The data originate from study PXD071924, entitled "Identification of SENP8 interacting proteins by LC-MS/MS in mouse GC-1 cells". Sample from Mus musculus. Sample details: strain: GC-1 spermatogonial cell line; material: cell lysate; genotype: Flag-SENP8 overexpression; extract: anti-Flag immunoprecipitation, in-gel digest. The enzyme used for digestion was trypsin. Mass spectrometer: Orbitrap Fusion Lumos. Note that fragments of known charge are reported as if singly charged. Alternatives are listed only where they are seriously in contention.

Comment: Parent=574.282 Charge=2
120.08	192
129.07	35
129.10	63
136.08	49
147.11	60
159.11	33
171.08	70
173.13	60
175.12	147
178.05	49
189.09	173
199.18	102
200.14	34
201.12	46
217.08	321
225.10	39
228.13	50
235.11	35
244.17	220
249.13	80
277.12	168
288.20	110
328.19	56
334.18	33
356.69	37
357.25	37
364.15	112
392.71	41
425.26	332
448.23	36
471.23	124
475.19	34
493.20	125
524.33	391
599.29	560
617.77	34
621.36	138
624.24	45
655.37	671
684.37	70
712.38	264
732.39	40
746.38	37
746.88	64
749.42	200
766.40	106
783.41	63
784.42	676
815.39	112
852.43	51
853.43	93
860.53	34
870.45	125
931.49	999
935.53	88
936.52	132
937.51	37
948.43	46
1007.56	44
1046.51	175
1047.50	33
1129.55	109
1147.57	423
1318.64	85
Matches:
* TDFEMVHLR, very high, 99%
Elemental formula: C50H78N14O15S; Calculated monoisotopic mass: 1146.5492 Da; Matched intensity: 55%; Backbone bonds with an ion: 8 of 8; Protein: Rab3 GTPase-activating protein catalytic subunit (Rab3gap1, Q80UJ7); Taxon: Mus musculus; Precursor neutral mass: 1146.549 Da; Order not shown by the fragments: none
Peak assignments:
mz,ion
120.08,Imm-F
175.12,y1
189.09,a2
217.08,b2
249.13,int(FE-CO)
277.12,int(FE)
288.20,y2
328.19,y5++
364.15,b3
392.71,y6++
425.26,y3
475.19,b4-H2O
493.20,b4
524.33,y4
624.24,b5
655.37,y5
766.40,y6-H2O
784.42,y6
931.49,y7
1046.51,y8